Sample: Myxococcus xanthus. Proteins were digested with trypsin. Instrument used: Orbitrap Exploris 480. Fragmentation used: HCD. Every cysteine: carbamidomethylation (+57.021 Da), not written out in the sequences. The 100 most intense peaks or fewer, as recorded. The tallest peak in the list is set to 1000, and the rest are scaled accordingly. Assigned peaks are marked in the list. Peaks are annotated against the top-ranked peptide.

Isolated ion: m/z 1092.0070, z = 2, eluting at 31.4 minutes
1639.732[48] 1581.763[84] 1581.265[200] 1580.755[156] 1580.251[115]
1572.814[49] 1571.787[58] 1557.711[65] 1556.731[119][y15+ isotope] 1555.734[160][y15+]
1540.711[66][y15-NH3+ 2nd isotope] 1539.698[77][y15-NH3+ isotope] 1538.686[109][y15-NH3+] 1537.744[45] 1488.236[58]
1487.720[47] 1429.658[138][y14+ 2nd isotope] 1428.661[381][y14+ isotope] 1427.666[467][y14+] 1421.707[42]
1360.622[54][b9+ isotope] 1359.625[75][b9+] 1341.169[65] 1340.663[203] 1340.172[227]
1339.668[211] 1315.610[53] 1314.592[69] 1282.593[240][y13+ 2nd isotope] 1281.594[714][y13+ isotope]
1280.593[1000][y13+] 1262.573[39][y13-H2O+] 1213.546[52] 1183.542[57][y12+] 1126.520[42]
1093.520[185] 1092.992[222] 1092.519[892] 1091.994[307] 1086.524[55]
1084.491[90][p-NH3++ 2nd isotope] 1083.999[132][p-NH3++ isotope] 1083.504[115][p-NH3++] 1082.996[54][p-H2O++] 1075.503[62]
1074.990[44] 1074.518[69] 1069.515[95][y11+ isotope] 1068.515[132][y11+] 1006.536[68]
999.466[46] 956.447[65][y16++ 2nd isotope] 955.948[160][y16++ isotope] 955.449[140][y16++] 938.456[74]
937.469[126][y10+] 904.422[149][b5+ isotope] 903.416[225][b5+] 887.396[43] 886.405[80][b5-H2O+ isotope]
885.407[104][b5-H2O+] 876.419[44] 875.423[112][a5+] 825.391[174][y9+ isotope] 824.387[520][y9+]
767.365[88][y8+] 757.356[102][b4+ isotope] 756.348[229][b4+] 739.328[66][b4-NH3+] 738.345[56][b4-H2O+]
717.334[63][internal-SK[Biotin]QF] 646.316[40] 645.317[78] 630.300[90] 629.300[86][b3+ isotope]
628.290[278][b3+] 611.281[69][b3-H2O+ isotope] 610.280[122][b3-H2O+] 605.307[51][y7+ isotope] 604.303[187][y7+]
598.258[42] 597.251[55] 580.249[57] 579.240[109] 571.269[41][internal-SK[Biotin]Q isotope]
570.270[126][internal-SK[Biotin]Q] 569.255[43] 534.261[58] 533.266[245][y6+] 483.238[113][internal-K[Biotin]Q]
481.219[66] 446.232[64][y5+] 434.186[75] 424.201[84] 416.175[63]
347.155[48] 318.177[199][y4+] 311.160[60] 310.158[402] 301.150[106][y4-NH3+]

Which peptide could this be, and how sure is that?
WSK[Biotin]QFPDMIGYASQGGGK
How sure: 90%